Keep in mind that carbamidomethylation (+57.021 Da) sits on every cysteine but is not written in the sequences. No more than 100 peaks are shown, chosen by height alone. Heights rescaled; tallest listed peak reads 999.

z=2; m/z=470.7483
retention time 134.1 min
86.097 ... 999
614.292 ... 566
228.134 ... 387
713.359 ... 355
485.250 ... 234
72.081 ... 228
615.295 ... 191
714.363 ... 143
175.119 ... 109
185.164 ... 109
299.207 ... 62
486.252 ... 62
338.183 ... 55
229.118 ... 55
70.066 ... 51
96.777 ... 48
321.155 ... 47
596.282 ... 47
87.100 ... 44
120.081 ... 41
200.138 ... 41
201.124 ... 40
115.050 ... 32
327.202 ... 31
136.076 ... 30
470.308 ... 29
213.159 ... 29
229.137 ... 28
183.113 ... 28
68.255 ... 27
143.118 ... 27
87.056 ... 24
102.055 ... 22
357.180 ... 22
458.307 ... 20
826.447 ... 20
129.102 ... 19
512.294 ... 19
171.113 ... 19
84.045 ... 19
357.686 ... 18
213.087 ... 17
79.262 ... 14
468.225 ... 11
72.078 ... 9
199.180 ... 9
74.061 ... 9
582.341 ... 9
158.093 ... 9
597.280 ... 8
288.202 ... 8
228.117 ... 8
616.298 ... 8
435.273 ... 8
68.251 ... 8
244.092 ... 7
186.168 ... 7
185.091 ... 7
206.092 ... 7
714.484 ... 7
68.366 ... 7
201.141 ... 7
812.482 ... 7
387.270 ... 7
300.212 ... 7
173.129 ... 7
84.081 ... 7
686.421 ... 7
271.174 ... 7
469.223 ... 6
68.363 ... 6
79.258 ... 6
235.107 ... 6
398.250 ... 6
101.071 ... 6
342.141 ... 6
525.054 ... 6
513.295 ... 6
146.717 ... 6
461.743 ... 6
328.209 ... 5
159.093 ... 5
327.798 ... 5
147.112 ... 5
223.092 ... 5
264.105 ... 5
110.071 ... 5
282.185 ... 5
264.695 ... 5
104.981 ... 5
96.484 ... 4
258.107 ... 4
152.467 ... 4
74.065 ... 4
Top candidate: GGLVEFYR 99%
Elemental formula: C44H65N11O12
Calculated monoisotopic mass: 939.4814 Da
Error: +0.7 ppm
Bonds covered: 6 of 7
Peptide ends: one end was not made by the enzyme
Order taken from the database: none
Peak assignments: 72.08 (imm(V)) | 84.05 (imm(E-H2O)) | 86.10 (imm(L/I)) | 87.06 (a2) | 87.10 (imm(L/I) M+1) | 102.06 (imm(E)) | 115.05 (b2) | 120.08 (imm(F)) | 136.08 (imm(Y)) | 143.12 (int. GL-CO) | 158.09 (y1-NH3) | 171.11 (int. GL) | 175.12 (y1) | 185.16 (int. LV-CO) | 186.17 (int. LV-CO M+1) | 200.14 (a3) | 201.12 (int. VE-CO) | 201.14 (a3 M+1) | 213.16 (int. LV) | 228.13 (b3) | 229.12 (int. VE) | 229.14 (b3 M+1) | 299.21 (a4) | 300.21 (a4 M+1) | 321.16 (y2-NH3) | 327.20 (b4) | 338.18 (y2) | 357.18 (y5²⁺) | 461.74 (precursor-H2O²⁺) | 468.23 (y3-NH3) | 485.25 (y3) | 486.25 (y3 M+1) | 596.28 (y4-H2O) | 597.28 (y4-H2O M+1) | 614.29 (y4) | 615.30 (y4 M+1) | 616.30 (y4 M+2) | 713.36 (y5) | 714.36 (y5 M+1) | 826.45 (y6)

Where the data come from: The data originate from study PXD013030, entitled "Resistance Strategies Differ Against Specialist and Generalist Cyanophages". Sample conditions: organism: Synechococcus; treatment: cyanophage infection. Protein digestion was performed with trypsin. Instrument: Q Exactive; fragmentation: HCD.